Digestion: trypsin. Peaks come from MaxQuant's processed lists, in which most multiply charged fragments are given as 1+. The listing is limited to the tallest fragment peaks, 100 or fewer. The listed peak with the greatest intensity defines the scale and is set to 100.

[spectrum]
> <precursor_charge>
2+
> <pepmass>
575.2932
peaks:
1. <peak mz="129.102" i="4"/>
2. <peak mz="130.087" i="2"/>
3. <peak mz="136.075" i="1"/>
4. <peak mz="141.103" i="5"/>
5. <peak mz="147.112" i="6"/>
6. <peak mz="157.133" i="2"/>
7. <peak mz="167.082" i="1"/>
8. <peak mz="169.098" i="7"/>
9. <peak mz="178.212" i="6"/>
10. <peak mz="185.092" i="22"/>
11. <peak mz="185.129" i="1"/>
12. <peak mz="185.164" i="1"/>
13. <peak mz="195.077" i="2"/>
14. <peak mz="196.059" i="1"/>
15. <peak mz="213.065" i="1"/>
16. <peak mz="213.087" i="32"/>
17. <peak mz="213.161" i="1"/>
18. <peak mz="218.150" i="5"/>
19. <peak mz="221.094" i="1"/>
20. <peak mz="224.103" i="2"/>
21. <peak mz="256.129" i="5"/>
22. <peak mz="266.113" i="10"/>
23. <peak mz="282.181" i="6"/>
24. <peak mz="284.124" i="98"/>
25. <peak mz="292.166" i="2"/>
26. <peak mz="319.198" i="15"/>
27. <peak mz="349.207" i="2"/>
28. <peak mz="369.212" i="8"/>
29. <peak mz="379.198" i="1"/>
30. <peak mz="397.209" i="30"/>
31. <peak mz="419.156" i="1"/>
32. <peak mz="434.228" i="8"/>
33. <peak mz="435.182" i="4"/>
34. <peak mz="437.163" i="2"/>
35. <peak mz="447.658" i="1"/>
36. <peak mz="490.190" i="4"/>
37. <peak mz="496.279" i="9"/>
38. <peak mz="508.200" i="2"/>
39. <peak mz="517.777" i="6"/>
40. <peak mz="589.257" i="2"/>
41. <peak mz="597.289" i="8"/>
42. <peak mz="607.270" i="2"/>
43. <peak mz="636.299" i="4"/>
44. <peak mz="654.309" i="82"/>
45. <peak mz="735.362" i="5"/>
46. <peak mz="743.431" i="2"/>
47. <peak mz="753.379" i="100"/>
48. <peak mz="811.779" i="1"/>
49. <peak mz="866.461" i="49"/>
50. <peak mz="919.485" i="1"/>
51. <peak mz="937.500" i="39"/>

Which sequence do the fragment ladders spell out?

Precursor m/z 575.2932, charge 2+, neutral mass 1148.572 Da.

Reading the y ions from the C-terminus, with water plus a proton (19.018) as the start:
y1 147.112: +128.094 = K
y2 218.150: +71.038 = A
y3 319.198: +101.048 = T
y4 434.228: +115.030 = D
y5 597.289: +163.061 = Y
y6 654.309: +57.020 = G
y7 753.379: +99.070 = V
y8 866.461: +113.082 = L/I
y9 937.500: +71.039 = A
Intact peptide (MH+) less the final y ion: 212.08 = maybe D + P; order not shown

b series, read from the N-terminus, beginning at a proton (1.007):
b2 213.087: +212.080 = maybe D + P; order not shown
b3 284.124: +71.037 = A
b4 397.209: +113.085 = L/I
b5 496.279: +99.070 = V

What the steps support is [gap 212.080]ALVGYDTAK; they leave the rest open. Any L could be I.

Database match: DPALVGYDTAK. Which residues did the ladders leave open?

212.080 = DP (calculated 212.080)
The whole peptide comes to 1148.571 Da, against 1148.572 measured.

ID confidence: secure
Ion assignments: 129.102 y1-H2O, 130.087 y1-NH3, 136.075 imm Y, 141.103 internal PA-CO, 147.112 y1, 157.133 internal AL-CO, 169.098 internal PA, 185.092 a2, 185.129 internal AL, 185.164 internal LV-CO, 195.077 b2-H2O, 213.087 b2, 213.161 internal LV, 218.150 y2, 221.094 internal GY, 256.129 a3, 266.113 b3-H2O, 282.181 internal PAL, 284.124 b3, 319.198 y3, 369.212 a4, 379.198 b4-H2O, 397.209 b4, 434.228 y4, 496.279 b5, 517.777 y10 2+, 597.289 y5, 636.299 y6-H2O, 654.309 y6, 735.362 y7-H2O, 753.379 y7, 866.461 y8, 919.485 y9-H2O, 937.500 y9